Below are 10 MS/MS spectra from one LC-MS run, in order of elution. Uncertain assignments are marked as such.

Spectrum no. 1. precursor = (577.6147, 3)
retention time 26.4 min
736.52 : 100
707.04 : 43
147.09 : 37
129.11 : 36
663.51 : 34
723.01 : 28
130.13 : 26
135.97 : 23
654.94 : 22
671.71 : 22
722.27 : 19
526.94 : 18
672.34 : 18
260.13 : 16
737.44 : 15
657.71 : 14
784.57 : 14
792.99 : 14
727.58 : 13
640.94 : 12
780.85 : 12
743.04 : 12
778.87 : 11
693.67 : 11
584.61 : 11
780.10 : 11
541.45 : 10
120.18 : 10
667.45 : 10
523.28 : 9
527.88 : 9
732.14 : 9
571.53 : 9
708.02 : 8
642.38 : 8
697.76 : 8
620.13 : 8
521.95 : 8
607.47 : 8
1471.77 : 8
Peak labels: 147.09 = y1 +K, 260.13 = y2 +I, 541.45 = y8 2+, 784.57 = y12 2+, 607.47 = b9 2+, 671.71 = b10 2+ +E, 1471.77 = b11 +E, 736.52 = b11 2+, 792.99 = b12 2+ +I, 129.11 = y1-H2O, 732.14 = y11-H2O 2+, 727.58 = b11-H2O 2+, 135.97 = Imm-Y
Possible identities:
- YSQK[Methyl]EDRYEEEIK (0.65)
- YSQKE[Methyl]DRYEEEIK (0.10)
- anything else (0.25)
Localization is not certain.

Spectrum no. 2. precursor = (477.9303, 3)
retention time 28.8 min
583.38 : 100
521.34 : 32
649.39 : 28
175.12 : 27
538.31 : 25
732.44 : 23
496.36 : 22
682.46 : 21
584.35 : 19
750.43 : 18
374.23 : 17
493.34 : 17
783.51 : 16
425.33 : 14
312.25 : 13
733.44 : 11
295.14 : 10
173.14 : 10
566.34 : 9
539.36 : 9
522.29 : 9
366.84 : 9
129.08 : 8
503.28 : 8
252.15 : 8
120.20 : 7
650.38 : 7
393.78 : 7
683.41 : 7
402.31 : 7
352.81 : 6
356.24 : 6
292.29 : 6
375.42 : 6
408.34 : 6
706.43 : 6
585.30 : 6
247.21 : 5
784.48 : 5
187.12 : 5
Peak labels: 175.12 = y1 +R, 312.25 = y2 +H, 425.33 = y3 +L, 496.36 = y4 +A, 583.38 = y5 +S, 292.29 = y5 2+, 682.46 = y6 +V, 783.51 = y7 +T, 374.23 = b4, 521.34 = b5 +F, 649.39 = b6 +Q, 750.43 = b7 +T, 295.14 = y2-NH3, 408.34 = y3-NH3, 566.34 = y5-NH3, 356.24 = b4-H2O, 503.28 = b5-H2O, 732.44 = b7-H2O, 366.84 = b7-H2O 2+, 493.34 = a5, 120.20 = Imm-F, 375.42 = b4 isotope, 522.29 = b5 isotope, 584.35 = y5 isotope, 650.38 = b6 isotope, 683.41 = y6 isotope, 733.44 = b7-H2O isotope, 784.48 = y7 isotope
Possible identities:
- K[Methyl]GSSFQTVSALHR (0.50)
- anything else (0.50)

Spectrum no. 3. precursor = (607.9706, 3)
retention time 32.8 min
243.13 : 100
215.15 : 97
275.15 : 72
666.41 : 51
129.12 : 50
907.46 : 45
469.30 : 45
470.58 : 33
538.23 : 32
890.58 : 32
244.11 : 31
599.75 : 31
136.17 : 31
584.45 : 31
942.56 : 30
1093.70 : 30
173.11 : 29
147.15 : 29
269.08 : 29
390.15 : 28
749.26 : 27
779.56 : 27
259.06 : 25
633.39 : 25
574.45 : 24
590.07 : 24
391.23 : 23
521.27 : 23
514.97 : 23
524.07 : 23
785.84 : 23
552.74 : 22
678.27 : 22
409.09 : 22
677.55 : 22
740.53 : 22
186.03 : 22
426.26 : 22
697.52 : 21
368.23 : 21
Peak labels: 147.15 = y1 +K, 275.15 = y2 +K, 390.15 = y3 +N[Deamidated], 269.08 = y4 2+ +M[Oxidation], 666.41 = y5 +E, 779.56 = y6 +I, 907.46 = y7 +Q, 1093.70 = y9 +SV, 633.39 = y11 2+ +AT, 243.13 = b2 +LE, 409.09 = b9 2+, 129.12 = y1-H2O, 215.15 = a2
Possible identities:
- LEEAGGATSVQIEM[Oxidation]N[Deamidated]KK (0.95)
Order taken from the database: L1-E2, E3-G6, A7-T8

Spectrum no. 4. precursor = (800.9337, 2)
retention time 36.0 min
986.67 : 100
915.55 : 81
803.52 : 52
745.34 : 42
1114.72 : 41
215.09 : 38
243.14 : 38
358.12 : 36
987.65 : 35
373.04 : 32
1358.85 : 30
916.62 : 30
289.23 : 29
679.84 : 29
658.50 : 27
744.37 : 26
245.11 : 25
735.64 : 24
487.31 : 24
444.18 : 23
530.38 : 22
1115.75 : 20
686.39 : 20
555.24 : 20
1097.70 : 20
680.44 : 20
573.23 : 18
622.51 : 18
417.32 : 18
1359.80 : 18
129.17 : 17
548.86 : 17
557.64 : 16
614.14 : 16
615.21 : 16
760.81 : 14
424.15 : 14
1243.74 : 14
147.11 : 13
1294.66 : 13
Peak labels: 147.11 = y1 +K, 289.23 = y2 +K[Methyl], 417.32 = y3 +Q, 530.38 = y4 +L, 658.50 = y5 +Q, 745.34 = y6 +S, 915.55 = y8 +LG, 986.67 = y9 +A, 1114.72 = y10 +Q, 1243.74 = y11 +E, 622.51 = y11 2+, 1358.85 = y12 +D, 679.84 = y12 2+, 744.37 = y13 2+ +E, 243.14 = b2 +IE, 358.12 = b3 +D, 487.31 = b4 +E, 686.39 = b6 +QA, 129.17 = y1-H2O, 1097.70 = y10-NH3, 548.86 = y10-H2O 2+, 735.64 = y13-H2O 2+, 1294.66 = b12-H2O, 215.09 = a2, 916.62 = y8 isotope, 987.65 = y9 isotope, 1115.75 = y10 isotope, 1359.80 = y12 isotope
Possible identities:
- IEDEQALGSQLQK[Methyl]K (0.90)
Species: Homo sapiens
Order taken from the database: L7-G8

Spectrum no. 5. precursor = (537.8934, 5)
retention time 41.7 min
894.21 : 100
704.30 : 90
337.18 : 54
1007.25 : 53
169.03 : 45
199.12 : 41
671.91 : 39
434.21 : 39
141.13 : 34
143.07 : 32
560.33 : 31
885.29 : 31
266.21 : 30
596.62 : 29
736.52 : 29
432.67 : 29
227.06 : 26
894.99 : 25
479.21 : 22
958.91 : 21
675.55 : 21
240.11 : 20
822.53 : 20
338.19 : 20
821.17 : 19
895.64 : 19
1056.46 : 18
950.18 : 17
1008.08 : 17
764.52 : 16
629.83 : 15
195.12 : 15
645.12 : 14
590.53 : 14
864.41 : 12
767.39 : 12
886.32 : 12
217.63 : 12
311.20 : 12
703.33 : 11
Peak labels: 560.33 = y5, 822.53 = y7 +FD, 894.21 = y15 2+, 596.62 = y15 3+, 958.91 = y16 2+ +E, 1007.25 = y17 2+ +P, 671.91 = y17 3+, 704.30 = y18 3+ +P, 736.52 = y19 3+ +P, 143.07 = b2 +AA, 240.11 = b3 +P, 311.20 = b4 +A, 479.21 = b6 +PA, 337.18 = b8 2+ +PP, 590.53 = y10 2+ or y15-H2O 3+
Possible identities:
- AAPAPAPPPEPERPKEVEFDASK[Methyl]IK (0.75)
- AAPAPAPPPEPERPKEVEFDASKIK[Methyl] (0.05)
- anything else (0.20)
Localization is not certain.

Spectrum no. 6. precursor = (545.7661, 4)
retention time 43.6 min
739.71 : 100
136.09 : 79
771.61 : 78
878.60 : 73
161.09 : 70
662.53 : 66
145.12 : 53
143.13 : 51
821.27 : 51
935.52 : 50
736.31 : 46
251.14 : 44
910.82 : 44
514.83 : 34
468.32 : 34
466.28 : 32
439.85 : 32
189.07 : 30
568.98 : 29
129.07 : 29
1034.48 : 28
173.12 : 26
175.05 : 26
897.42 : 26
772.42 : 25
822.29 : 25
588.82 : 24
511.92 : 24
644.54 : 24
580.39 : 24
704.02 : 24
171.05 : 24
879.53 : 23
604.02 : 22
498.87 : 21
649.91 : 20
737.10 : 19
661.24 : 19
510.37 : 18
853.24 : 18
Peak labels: 175.05 = y1 +R, 466.28 = y3 +KY, 878.60 = y7, 439.85 = y7 2+, 935.52 = y8 +G, 468.32 = y8 2+, 1034.48 = y9 +V, 588.82 = y10 2+ +K[Methyl], 662.53 = y11 2+ +F, 736.31 = y12 2+ +M[Oxidation], 771.61 = y13 2+ +A, 514.83 = y13 3+, 853.24 = y14 2+ +Y, 568.98 = y14 3+, 910.82 = y15 2+ +D, 189.07 = b2 +TS, 171.05 = b2-H2O, 161.09 = a2, 136.09 = Imm-Y, 879.53 = y7 isotope
Possible identities:
- TSTADYAM[Oxidation]FK[Methyl]VGPEADKYR (0.90)
Species: Homo sapiens
Order taken from the database: T1-S2, T3-A4, P13-D16, K17-Y18

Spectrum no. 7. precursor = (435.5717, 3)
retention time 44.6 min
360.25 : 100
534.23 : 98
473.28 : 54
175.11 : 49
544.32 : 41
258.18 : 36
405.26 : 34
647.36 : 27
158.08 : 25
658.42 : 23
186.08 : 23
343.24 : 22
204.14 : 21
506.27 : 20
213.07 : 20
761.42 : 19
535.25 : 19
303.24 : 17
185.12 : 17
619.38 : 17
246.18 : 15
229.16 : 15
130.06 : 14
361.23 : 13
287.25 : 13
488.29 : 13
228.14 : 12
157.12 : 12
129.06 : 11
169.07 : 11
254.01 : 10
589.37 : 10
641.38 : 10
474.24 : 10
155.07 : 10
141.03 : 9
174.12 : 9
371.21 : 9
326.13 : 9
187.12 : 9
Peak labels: nothing assigned
Possible identities: not identified

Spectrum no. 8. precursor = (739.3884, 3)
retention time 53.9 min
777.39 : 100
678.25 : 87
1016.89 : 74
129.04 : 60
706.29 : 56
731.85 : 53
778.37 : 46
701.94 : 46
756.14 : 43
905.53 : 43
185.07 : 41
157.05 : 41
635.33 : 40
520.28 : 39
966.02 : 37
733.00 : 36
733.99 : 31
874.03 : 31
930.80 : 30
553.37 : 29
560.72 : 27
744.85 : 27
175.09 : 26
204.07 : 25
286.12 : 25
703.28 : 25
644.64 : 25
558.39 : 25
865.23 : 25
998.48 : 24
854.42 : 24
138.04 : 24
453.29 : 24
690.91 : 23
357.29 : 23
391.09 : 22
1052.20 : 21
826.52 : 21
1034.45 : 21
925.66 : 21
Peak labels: 175.09 = y1 +R, 391.09 = y3 +SE, 520.28 = y4 +E, 635.33 = y5 +D, 706.29 = y6 +A, 777.39 = y7 +A, 905.53 = y8 +K, 1034.45 = y9 +E, 553.37 = y10 2+ +A, 874.03 = y15 2+, 930.80 = y16 2+ +L, 966.02 = y17 2+ +A, 644.64 = y17 3+, 1016.89 = y18 2+ +T, 678.25 = y18 3+, 1052.20 = y19 2+ +A, 701.94 = y19 3+, 185.07 = b2 +LA, 357.29 = b4 +TA, 756.14 = b14 2+, 157.05 = y1-H2O or a2, 286.12 = b3 or y2-H2O, 453.29 = y8 2+ or b5-NH3, 778.37 = y7 isotope
Possible identities:
- LATALQK[Methyl]LEEAEKAADESER (0.65)
- LATALQKLEE[Methyl]AEKAADESER (0.10)
- LATALQKLE[Methyl]EAEKAADESER (0.10)
- anything else (0.15)
Localization is not certain.

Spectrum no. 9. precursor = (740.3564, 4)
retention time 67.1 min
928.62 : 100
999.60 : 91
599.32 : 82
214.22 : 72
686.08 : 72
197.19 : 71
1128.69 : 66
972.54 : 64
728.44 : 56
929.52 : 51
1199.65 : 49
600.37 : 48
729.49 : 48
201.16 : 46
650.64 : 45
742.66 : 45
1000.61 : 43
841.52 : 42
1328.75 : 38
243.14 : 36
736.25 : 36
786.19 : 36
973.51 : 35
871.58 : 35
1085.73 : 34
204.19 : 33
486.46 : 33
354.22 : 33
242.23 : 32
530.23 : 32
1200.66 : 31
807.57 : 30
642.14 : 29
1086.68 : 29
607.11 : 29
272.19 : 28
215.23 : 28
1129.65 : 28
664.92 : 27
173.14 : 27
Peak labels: 204.19 = y2 +GK, 599.32 = y5 +HEE, 728.44 = y6 +E, 841.52 = y7 +L, 928.62 = y8 +S, 999.60 = y9 +A, 1128.69 = y10 +E, 1199.65 = y11 +A, 1328.75 = y12 +E, 664.92 = y12 2+, 786.19 = y14 2+ +LE, 242.23 = b2 +QL, 607.11 = b10-H2O 2+, 742.66 = b13-H2O 2+, 871.58 = b15-H2O 2+, 214.22 = a2, 736.25 = parent-H2O 4+, 929.52 = y8 isotope, 1000.61 = y9 isotope, 1129.65 = y10 isotope, 1200.66 = y11 isotope
Possible identities:
- QLEAEK[Methyl]M[Oxidation]ELQSALEEAEASLEHEEGK (0.25)
- anything else (0.75)

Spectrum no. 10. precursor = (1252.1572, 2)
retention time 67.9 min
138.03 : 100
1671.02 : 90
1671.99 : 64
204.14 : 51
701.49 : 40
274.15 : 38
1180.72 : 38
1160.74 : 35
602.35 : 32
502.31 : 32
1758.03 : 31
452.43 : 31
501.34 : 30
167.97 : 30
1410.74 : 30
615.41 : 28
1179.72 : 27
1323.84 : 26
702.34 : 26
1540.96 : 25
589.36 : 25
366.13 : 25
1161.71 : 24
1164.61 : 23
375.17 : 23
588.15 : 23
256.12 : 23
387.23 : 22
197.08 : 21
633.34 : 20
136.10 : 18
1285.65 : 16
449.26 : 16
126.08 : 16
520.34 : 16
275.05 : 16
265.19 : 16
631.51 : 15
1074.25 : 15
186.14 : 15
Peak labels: 387.23 = y3 +PK[Methyl]E, 501.34 = y4 +N, 602.35 = y5 +T, 701.49 = y6 +V, 1160.74 = y11, 1323.84 = y12 +Y, 1410.74 = y13 +S, 1671.02 = y15 +PY, 1758.03 = y16 +S, 265.19 = b2 +YT, 449.26 = b4 +IA, 520.34 = b5 +A, 633.34 = b6 +L, 1180.72 = b11, 502.31 = b5-H2O, 615.41 = b6-H2O, 1161.71 = y11 isotope, 1671.99 = y15 isotope
Possible identities:
- YTIAALLSPYSYSTTAVVTNPK[Methyl]E (0.75)
- YTIAALLSPYSYSTTAVVTNPKE[Methyl] (0.10)
Localization is not certain.
Species: Homo sapiens

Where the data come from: The biological material was derived from Homo sapiens. The study proposes an S-Trap-based microproteomics workflow on laser-capture microdissected Congo-red-positive areas of endomyocardial biopsies, with an intensity-based scoring algorithm for amyloid typing. Mass spectrometry typing was compared with immunohistochemistry and clinical data in patients with cardiac amyloidosis and inconclusive immunohistochemistry or atypical phenotype. Digestion of the proteins employed trypsin. Spectra were acquired by HCD fragmentation; the instrument was Orbitrap Fusion. The fragment scans are low resolution (about ±0.5 m/z).